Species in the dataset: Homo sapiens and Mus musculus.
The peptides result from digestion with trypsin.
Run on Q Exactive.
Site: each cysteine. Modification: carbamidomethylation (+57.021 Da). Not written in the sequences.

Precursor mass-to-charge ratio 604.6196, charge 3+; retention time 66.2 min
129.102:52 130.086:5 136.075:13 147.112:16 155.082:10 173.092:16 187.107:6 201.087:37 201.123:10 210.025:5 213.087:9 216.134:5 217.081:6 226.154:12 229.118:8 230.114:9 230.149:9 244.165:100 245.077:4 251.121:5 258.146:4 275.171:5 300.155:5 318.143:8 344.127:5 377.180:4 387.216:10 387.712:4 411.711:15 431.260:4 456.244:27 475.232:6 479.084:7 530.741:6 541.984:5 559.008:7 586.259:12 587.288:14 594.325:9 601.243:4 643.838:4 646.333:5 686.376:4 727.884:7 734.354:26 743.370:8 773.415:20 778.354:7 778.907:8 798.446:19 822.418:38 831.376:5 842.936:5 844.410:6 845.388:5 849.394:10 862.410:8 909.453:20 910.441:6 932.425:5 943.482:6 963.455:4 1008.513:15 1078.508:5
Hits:
1) TKSESTSGATQFMPDPK (0.99)
Elemental formula: C76H122N20O29S; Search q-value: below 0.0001; Source protein: MICOS complex subunit MIC27 (APOOL, Q6UXV4); Residues: 233-249; Organism: Homo sapiens; Observed mass: 1810.837 Da; Order not fixed by the main ion series: T1-K2, S3-G8, P14-D15
Identified fragments: y2 (244.165), y1-H2O (129.102), y4 (456.244), y6 (734.354), y1 (147.112), y5 (587.288), y2-H2O (226.154), b9 (849.394), internal GAT (230.114), b2 (230.149), y7 (862.410), b8 (778.354), b3-NH3 (300.155), internal MPD (344.127), b10-H2O (932.425), b11 (1078.508), y7-NH3 (845.388), y1-NH3 (130.086), b9-H2O (831.376), y8 (963.455), internal TQF (377.180)